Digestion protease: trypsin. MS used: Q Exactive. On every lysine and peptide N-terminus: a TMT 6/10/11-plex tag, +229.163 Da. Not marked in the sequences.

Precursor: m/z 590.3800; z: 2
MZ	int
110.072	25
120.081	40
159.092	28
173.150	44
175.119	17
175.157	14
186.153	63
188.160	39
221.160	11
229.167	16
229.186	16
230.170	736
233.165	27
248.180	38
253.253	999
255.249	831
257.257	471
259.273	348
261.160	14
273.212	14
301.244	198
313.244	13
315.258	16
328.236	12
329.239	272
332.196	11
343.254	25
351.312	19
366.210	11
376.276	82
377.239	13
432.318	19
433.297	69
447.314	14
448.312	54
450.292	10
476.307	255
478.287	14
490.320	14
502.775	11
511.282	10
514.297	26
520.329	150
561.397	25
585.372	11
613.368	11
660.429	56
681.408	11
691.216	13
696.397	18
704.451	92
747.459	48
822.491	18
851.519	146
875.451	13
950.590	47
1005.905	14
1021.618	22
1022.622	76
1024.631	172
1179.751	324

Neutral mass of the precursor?
Mass (neutral) 1178.745 Da, computed as (m/z − 1.00728) × 2.

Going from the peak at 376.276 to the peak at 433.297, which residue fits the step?
Measured gap 57.021 versus residue mass 57.021: a match to glycine (G).

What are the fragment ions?
y1 +K	376.276
y2 +G	433.297
y3 +S	520.329
y5 +LA	704.451
y6 +F	851.519
b1 +V	329.239
b2 +F	476.307
b4 +LA	660.429
b5 +S	747.459
a1	301.244
a2	448.312
a3	561.397
precursor	1179.751
internal FLA	332.196
immonium F	120.081
whole tag	230.170

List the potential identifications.
#1 VFLASGK (fairly high)